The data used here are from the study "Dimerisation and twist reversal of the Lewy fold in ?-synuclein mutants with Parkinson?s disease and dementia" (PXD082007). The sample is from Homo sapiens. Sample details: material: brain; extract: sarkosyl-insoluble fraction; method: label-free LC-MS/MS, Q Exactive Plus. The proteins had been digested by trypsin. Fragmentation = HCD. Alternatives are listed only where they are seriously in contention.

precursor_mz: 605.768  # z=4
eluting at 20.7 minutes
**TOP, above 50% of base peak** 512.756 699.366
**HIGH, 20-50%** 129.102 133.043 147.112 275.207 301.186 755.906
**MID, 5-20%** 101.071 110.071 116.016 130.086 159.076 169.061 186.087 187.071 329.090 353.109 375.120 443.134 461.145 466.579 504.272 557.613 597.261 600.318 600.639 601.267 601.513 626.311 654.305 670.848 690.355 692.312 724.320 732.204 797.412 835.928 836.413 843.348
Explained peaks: 101.07 -> a1 | 110.07 -> immonium H | 129.10 -> y1-H2O | 130.09 -> y1-NH3 | 133.04 -> immonium C(cam) | 147.11 -> y1 | 169.06 -> b2-NH3 | 186.09 -> b2 | 275.21 -> y2 | 329.09 -> b3-NH3 | 443.13 -> b4-H2O | 461.15 -> b4 | 466.58 -> y13^3 | 504.27 -> y14^3 | 557.61 -> y15^3 | 600.64 -> y16^3 | 601.27 -> prec-H2O^4 | 601.51 -> prec-NH3^4 | 670.85 -> y12^2 | 690.36 -> y13-H2O^2 | 692.31 -> y18^3 | 699.37 -> y13^2 | 732.20 -> b6-H2O | 755.91 -> y14^2 | 835.93 -> y15^2
Possible sequences:
* QGC[Carbamidomethyl]DC[Carbamidomethyl]EC[Carbamidomethyl]LGGGRISHQSQDKK - 99%
Modified residues: carbamidomethylation on C3, carbamidomethylation on C5 and carbamidomethylation on C7; Calculated monoisotopic mass: 2419.0427 Da; Explained intensity: 64%; Protein match: 14 kDa phosphohistidine phosphatase (PHPT1, Q9NRX4); Residues: 67-87; Organism: Homo sapiens; Stretches of unproven order: Q1-G2, G10-D19